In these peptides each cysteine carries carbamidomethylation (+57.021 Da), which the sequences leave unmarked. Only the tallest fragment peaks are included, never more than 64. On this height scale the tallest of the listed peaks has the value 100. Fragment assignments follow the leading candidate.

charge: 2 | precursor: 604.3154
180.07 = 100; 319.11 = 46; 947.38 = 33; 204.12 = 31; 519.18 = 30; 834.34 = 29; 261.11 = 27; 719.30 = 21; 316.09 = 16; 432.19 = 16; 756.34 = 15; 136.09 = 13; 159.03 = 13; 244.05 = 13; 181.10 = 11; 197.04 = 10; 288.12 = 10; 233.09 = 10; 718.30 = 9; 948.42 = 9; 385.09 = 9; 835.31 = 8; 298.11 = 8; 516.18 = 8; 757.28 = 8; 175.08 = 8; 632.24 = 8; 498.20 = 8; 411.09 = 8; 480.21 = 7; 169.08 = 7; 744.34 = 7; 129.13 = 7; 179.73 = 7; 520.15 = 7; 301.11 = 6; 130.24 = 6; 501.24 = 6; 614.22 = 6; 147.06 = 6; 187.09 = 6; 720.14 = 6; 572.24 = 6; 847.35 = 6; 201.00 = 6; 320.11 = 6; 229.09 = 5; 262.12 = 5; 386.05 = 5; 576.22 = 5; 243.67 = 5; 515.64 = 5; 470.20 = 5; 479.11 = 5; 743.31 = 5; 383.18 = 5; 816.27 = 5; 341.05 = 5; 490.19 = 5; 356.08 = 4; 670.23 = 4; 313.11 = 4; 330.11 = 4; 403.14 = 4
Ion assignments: 319.11 y3, 947.38 y9, 204.12 y2, 519.18 y5, 834.34 y8, 261.11 b2, 719.30 y7, 432.19 y4, 244.05 b2-NH3, 233.09 a2, 948.42 y9 isotope, 835.31 y8 isotope, 632.24 y6, 129.13 y1-H2O, 520.15 y5 isotope, 301.11 y3-H2O, 501.24 y5-H2O, 614.22 y6-H2O, 147.06 y1, 187.09 y2-NH3, 720.14 y7 isotope, 576.22 b5, 816.27 y8-H2O, 356.08 b3-H2O
Peptide: LM(+15.99)IDSISLN(+0.98)GK [confident]
Mods: oxidation on M2 and deamidation on N9
Intensity explained: 47%
Order not shown by the fragments: L1-M2

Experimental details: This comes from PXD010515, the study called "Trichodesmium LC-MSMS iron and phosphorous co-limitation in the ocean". The material is from Trichodesmium erythraeum IMS101. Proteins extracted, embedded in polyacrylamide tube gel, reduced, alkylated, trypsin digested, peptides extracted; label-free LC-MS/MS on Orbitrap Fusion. Proteolysis: trypsin. Recorded on Orbitrap Fusion. Fragment m/z values are accurate only to about 0.5.